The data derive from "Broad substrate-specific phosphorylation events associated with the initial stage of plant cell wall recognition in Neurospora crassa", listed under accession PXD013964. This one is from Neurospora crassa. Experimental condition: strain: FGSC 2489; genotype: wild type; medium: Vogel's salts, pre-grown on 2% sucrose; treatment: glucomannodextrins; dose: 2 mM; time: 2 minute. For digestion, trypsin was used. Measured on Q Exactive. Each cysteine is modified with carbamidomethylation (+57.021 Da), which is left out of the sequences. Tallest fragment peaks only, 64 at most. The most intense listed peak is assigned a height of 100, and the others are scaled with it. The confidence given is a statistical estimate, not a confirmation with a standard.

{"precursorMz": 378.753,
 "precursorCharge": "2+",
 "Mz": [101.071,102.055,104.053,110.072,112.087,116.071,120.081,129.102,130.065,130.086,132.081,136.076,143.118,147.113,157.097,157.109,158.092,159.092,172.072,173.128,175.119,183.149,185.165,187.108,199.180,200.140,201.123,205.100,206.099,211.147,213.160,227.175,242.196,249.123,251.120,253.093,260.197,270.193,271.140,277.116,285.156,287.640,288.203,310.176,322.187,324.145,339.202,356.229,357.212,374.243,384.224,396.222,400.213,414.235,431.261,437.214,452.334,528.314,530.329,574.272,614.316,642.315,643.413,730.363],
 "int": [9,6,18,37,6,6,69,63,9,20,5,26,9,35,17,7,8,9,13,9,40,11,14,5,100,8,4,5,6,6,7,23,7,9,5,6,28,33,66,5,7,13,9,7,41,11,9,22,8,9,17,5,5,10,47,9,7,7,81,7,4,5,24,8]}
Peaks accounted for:
147.113	y1
260.197	y2
374.243	y3
431.261	y4
530.329	y5
643.413	y6
227.175	b2
129.102	y1-H2O
130.086	y1-NH3
356.229	y3-H2O
357.212	y3-NH3
414.235	y4-NH3
199.180	a2
271.140	internal-VGN
285.156	internal-GNL
384.224	internal-LVGN
Candidates, best first:
* LLVGNLK [confident, 99%]
Modified residues: none
Elemental formula: C35H65N9O9
Backbone bonds with an ion: 6 of 6
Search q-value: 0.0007
Organism: Neurospora crassa
Precursor neutral mass: 755.491 Da